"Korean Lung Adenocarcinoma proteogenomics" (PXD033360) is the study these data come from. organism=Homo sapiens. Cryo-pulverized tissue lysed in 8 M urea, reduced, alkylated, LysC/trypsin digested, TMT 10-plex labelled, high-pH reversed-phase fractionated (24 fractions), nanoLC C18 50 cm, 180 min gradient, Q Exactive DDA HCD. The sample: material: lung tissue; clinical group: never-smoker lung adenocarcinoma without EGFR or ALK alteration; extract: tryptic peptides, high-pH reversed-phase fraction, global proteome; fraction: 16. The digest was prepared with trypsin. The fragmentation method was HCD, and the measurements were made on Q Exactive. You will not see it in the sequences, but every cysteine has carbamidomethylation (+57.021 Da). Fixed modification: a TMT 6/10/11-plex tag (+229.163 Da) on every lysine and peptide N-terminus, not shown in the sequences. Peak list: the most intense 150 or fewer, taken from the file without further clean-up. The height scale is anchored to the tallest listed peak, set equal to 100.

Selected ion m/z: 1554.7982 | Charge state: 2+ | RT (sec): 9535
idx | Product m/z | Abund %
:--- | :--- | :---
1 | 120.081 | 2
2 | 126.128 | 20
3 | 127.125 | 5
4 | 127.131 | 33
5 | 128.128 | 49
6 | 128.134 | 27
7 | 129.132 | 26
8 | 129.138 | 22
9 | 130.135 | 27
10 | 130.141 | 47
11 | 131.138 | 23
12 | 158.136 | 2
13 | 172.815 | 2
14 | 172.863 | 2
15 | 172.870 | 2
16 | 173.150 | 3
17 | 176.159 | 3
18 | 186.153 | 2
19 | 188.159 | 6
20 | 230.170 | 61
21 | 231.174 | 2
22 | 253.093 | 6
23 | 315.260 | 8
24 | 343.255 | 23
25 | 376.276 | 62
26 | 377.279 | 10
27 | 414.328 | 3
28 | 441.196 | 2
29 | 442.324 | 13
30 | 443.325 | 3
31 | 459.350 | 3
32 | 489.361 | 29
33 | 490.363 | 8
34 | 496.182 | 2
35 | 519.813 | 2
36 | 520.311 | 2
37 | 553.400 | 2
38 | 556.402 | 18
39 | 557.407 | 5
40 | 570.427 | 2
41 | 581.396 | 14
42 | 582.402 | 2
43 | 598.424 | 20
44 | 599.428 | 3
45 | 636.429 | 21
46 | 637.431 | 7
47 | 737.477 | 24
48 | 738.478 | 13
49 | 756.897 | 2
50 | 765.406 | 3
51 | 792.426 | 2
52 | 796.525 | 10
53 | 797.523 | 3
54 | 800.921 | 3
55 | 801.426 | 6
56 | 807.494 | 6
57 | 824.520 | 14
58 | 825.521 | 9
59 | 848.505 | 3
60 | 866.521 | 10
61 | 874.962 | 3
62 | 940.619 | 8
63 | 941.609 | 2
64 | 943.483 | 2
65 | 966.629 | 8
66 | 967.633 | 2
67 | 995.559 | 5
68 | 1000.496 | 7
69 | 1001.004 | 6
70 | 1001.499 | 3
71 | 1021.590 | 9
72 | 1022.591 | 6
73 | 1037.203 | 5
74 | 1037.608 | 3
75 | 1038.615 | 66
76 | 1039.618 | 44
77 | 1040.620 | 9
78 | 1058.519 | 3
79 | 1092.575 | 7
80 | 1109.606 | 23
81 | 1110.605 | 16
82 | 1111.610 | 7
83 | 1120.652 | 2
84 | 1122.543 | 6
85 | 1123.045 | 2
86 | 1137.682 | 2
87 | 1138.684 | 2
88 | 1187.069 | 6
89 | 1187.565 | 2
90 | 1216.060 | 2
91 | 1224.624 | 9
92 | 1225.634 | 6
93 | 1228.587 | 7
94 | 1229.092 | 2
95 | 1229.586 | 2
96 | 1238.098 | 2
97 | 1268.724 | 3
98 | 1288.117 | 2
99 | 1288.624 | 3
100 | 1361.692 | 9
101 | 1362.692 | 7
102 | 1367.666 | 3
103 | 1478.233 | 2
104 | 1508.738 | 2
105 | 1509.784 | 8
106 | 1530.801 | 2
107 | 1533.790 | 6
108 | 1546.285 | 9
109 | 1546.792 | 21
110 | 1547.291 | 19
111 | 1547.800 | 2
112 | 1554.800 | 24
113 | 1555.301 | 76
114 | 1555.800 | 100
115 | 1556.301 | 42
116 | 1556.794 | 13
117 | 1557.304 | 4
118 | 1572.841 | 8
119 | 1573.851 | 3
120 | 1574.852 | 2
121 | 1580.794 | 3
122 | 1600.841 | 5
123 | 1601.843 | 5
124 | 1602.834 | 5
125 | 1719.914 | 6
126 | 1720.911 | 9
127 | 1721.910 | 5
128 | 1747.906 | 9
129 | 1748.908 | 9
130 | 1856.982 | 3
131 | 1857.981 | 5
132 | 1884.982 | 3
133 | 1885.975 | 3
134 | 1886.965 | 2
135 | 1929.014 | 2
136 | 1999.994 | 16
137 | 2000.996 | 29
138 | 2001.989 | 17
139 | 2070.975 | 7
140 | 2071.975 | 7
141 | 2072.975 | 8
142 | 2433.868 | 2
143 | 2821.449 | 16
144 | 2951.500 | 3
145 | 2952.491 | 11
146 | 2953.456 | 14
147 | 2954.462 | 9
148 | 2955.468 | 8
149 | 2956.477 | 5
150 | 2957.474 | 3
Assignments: y(1) +K = 376.276, y(2) +L = 489.361, y(3) +F = 636.429, y(4) +T = 737.477, y(5) +E = 866.521, y(6) +E = 995.559, y(7) +N = 1109.606, y(8) +D = 1224.624, y(9) +H = 1361.692, y(15) = 2070.975, b(1) +L = 343.255, b(2) +V = 442.324, b(3) +R = 598.424, b(5) +PE = 824.520, b(7) +VD = 1038.615, b(8) +V = 1137.682, b(9) +M = 1268.724, b(11)^2+ +CT = 765.406, b(12) +A = 1600.841, b(12)^2+ = 800.921, b(13) +F = 1747.906, b(14) +H = 1884.982, b(15) +D = 1999.994, b(15)^2+ = 1000.496, y(5)-H2O = 848.505, y(7)-NH3 = 1092.575, b(3)-NH3 = 581.396, b(5)-NH3 = 807.494, b(7)-NH3 = 1021.590, b(8)-NH3 = 1120.652, b(11)-NH3^2+ = 756.897, b(19)-NH3^2+ = 1228.587, a(1) = 315.260, a(2) = 414.328, a(3) = 570.427, a(5) = 796.525, a(12) = 1572.841, a(13) = 1719.914, a(14) = 1856.982, parent-NH3^2+ = 1546.285, parent^2+ = 1554.800, internal-HD = 253.093, internal-PEVD = 441.196, internal-HDNE = 496.182, immonium F = 120.081, whole tag = 230.170, tag reporter = 126.128, tag reporter = 127.125, tag reporter = 127.131, tag reporter = 128.128, tag reporter = 128.134, tag reporter = 129.132, tag reporter = 129.138, tag reporter = 130.135, tag reporter = 130.141, tag reporter = 131.138, whole tag iso1 = 231.174, y(1) iso1 = 377.279, b(2) iso1 = 443.325, y(2) iso1 = 490.363, b(3)-NH3 iso1 = 582.402, b(3) iso1 = 599.428, y(3) iso1 = 637.431, y(4) iso1 = 738.478, a(5) iso1 = 797.523, b(5) iso1 = 825.521, b(15)^2+ iso1 = 1001.004, b(15)^2+ iso2 = 1001.499, b(7)-NH3 iso1 = 1022.591, b(7) iso1 = 1039.618, b(7) iso2 = 1040.620, y(7) iso1 = 1110.605, y(7) iso2 = 1111.610, b(8) iso1 = 1138.684, y(8) iso1 = 1225.634, b(19)-NH3^2+ iso1 = 1229.092, b(19)-NH3^2+ iso2 = 1229.586, y(9) iso1 = 1362.692, parent-NH3^2+ iso1 = 1546.792, parent-NH3^2+ iso2 = 1547.291, parent-NH3^2+ iso3 = 1547.800, parent^2+ iso1 = 1555.301, parent^2+ iso2 = 1555.800, parent^2+ iso3 = 1556.301, a(12) iso1 = 1573.851, a(12) iso2 = 1574.852, b(12) iso1 = 1601.843, b(12) iso2 = 1602.834, a(13) iso1 = 1720.911, a(13) iso2 = 1721.910, b(13) iso1 = 1748.908, a(14) iso1 = 1857.981, b(14) iso1 = 1885.975, b(14) iso2 = 1886.965, b(15) iso1 = 2000.996, b(15) iso2 = 2001.989, y(15) iso1 = 2071.975, y(15) iso2 = 2072.975
Putative peptide: LVRPEVDVMCTAFHDNEETFLK (prob. 99%)
PTMs: only the fixed ones | Chemical formula: C132[13C]8H220N32[15N]2O41S2 | Monoisotopic mass: 3107.5826 Da | Backbone bonds with an ion: 18 of 21 | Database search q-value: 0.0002 | Protein: Albumin (ALB, P02768) | Position in protein: 139-160 | Taxon: Homo sapiens | Measured neutral mass: 3107.582 Da | Residues whose order the peaks leave open: P4-E5, V6-D7, C10-T11